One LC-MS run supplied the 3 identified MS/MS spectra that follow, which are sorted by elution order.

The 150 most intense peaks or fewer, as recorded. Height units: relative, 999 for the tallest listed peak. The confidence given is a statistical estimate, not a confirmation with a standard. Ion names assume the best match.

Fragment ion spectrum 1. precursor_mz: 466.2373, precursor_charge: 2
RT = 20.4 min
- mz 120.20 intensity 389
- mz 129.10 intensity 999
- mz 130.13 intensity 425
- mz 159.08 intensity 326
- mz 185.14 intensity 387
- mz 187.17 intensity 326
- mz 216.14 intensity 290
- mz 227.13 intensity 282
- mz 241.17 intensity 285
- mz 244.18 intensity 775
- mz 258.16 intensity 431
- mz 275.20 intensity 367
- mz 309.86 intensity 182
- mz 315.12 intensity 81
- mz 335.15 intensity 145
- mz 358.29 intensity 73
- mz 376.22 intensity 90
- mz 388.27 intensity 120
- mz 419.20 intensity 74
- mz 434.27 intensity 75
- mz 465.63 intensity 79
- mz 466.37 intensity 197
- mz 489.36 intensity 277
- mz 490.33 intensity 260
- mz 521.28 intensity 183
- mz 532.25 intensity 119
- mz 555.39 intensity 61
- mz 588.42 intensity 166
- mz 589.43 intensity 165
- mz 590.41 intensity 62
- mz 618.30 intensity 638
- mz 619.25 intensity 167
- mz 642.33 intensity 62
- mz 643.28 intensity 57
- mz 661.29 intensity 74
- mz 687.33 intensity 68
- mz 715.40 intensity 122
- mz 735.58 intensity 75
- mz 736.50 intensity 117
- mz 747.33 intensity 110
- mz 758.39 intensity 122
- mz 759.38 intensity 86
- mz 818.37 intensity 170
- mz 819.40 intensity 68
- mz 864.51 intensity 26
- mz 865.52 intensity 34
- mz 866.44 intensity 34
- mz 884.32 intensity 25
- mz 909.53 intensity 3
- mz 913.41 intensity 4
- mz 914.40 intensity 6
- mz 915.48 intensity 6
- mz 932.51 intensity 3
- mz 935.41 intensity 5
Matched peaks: 618.30 is y6, 185.14 is b2, 521.28 is y5, 309.86 is y6++, 818.37 is y8, 619.25 is y6 isotope, 335.15 is y3, 747.33 is y7, 434.27 is y4, 819.40 is y8 isotope
Top candidate: IAEPSVCGR (fairly confident, 90%)
Protein match: DNA replication licensing factor MCM4 (MCM4, P33991)
Protein positions: 322-330

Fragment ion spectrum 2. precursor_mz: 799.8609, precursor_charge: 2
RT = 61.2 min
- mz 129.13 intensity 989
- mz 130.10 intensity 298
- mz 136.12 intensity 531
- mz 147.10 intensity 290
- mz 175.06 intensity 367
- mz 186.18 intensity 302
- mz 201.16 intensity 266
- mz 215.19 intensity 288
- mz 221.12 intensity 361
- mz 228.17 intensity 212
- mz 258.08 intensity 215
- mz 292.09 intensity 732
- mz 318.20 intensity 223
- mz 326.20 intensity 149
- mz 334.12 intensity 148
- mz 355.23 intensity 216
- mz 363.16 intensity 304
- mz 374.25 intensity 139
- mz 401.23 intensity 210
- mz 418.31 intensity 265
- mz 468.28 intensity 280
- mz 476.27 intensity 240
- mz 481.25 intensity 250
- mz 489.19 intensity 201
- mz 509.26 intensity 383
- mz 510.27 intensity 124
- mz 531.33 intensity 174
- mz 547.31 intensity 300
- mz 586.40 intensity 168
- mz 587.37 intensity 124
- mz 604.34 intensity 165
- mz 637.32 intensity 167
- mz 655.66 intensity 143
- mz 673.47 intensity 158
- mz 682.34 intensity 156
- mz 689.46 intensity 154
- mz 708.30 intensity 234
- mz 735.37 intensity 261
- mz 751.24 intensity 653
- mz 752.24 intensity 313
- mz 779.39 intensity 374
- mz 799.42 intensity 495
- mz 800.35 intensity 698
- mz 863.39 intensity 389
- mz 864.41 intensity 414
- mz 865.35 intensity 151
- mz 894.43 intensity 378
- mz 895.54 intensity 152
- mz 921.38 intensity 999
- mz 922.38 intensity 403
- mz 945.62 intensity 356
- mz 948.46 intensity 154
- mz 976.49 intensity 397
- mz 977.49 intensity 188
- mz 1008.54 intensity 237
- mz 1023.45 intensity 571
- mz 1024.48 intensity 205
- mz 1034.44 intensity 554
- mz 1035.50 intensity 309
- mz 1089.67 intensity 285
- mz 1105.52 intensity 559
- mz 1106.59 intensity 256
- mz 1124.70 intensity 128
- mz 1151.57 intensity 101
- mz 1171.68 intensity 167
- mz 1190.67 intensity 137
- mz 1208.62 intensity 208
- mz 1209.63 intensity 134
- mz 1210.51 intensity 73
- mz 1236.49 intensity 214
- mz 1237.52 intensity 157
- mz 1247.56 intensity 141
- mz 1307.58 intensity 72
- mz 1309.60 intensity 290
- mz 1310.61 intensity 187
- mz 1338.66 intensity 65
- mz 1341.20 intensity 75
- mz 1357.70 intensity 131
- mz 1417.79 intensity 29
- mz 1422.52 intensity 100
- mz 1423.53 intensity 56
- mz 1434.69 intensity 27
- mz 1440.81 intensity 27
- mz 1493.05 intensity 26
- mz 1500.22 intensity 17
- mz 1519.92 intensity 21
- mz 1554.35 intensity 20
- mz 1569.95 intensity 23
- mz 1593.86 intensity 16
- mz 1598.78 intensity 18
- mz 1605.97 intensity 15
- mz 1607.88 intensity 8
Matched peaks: 292.09 is b2, 751.24 is y7, 1105.52 is b10, 1034.44 is y10, 175.06 is y1, 752.24 is y7 isotope, 1035.50 is y10 isotope, 547.31 is b4-H2O, 1106.59 is b10 isotope, 476.27 is b8++ or y4-H2O, 1008.54 is b9, 1208.62 is b11, 1209.63 is b11 isotope, 1307.58 is y12
Top candidate: YKSWSVPCGPCSER (fairly confident, 85%); or something else (doubtful, 15%)
Protein match: Vascular endothelial growth factor A, long form (VEGFA, P15692)
Protein positions: 340-353

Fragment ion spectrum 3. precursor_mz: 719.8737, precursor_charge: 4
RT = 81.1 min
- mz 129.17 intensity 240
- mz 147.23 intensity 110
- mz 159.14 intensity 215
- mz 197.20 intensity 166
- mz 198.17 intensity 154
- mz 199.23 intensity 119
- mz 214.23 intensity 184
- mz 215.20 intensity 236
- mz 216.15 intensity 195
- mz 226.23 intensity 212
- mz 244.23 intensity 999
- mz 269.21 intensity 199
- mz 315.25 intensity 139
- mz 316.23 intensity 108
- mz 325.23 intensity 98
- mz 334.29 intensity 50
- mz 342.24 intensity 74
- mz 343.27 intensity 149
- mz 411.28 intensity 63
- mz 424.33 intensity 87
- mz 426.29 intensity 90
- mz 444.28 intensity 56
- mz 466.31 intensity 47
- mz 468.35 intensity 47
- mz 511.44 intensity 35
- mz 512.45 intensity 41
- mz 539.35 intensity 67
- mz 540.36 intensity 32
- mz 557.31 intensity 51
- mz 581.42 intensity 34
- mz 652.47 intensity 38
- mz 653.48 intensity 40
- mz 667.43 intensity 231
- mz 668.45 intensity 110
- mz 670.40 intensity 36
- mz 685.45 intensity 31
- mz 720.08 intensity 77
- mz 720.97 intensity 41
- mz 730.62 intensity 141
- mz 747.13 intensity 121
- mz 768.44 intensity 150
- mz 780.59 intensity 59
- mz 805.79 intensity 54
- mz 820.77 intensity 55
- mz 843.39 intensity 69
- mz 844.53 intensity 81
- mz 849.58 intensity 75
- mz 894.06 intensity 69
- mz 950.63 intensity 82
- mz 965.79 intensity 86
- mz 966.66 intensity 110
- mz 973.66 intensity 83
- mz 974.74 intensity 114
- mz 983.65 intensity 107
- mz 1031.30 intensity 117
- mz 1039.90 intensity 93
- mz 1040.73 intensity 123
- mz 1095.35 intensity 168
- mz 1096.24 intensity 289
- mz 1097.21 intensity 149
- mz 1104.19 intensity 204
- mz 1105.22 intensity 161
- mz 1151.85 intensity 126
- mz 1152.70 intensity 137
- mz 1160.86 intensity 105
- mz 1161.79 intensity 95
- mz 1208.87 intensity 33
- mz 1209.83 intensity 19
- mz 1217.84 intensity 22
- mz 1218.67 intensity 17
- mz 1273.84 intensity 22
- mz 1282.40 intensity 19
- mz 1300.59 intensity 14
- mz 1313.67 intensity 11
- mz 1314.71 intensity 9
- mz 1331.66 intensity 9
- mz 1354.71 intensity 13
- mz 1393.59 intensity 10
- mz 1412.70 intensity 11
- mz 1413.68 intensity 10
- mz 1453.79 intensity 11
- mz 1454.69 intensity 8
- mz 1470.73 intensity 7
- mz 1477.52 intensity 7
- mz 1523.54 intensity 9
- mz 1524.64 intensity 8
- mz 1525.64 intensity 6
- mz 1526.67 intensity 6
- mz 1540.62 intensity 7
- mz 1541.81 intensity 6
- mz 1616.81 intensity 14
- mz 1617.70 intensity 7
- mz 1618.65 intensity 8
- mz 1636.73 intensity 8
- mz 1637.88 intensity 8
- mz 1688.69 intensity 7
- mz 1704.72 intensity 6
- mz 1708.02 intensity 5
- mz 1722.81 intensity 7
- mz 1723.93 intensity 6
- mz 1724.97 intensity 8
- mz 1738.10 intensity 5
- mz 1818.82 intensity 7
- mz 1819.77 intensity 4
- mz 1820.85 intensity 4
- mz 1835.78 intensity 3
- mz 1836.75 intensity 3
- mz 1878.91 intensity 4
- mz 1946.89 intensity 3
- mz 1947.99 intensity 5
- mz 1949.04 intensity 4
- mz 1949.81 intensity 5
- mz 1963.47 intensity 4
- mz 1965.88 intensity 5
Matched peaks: 244.23 is y2, 129.17 is b2 or y1-H2O, 667.43 is y6, 226.23 is y2-H2O, 1104.19 is y21++, 343.27 is y3, 315.25 is b4, 1152.70 is y11-H2O, 1151.85 is y22-H2O++, 1031.30 is y19-H2O++, 966.66 is y18++, 147.23 is y1, 668.45 is y6 isotope, 1160.86 is y22++, 325.23 is y3-H2O, 1039.90 is y19++ or b21-H2O++, 426.29 is b5-H2O, 849.58 is y16++, 539.35 is b6-H2O, 780.59 is y7, 444.28 is b5, 557.31 is b6, 334.29 is y6++, 652.47 is b7-H2O, 670.40 is b7, 540.36 is b6-H2O isotope
Top candidate: AGSVELLGAM[+15.9949]AYCAPKQLSSCLPNIVPK (fairly confident, 90%)
Protein match: Stalled ribosome sensor GCN1 (GCN1, Q92616)
Protein positions: 1515-1542

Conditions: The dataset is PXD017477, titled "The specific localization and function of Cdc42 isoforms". Sample: Homo sapiens. GFP-Trap pull-down from transfected HEK cell lysates, on-bead trypsin/LysC digestion, C18 StageTip desalting; nanoLC C18 50 cm, 100 min gradient, Orbitrap Fusion with HCD and ion-trap MS/MS; Sequest HT/Proteome Discoverer search results (.msf). Recorded for this sample: strain: HEK; material: cell lysate; extract: GFP-Trap immunoprecipitation, on-bead trypsin/LysC digest; time: 2 days after transfection. Proteins were proteolysed with trypsin. The mass spectrometer used was Orbitrap Fusion, with HCD as the fragmentation method. Fragment masses are of low resolution, good to about 0.5 m/z.